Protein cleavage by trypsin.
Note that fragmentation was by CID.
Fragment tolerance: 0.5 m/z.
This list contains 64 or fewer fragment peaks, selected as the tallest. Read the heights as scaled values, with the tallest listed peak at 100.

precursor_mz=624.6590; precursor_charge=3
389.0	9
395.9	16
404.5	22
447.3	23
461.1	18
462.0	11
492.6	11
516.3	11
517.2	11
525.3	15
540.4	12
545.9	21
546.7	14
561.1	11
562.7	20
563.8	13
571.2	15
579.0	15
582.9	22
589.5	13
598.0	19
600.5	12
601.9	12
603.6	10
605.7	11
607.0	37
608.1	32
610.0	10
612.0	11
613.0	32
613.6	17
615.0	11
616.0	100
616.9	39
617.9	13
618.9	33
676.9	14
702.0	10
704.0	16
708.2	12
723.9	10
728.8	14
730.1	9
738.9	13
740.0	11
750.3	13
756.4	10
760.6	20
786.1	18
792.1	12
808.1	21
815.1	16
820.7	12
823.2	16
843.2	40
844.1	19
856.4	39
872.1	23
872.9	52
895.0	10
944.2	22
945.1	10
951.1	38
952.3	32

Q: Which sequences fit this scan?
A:
1) KDEAINHLGADSFLVSR (0.99)

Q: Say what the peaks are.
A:
815.1,y15++
872.9,y16++
525.3,b10++
582.9,b11++
756.4,b14++
618.9,precursor-H2O+++

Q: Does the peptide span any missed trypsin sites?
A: Yes; the enzyme missed 1, after K1.

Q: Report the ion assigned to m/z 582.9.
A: That's b11++ at m/z 582.9, in other words the first 11 residues (KDEAINHLGAD), charge 2+.

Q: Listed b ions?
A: b10, b11 and b14.

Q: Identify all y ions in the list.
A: y15 and y16.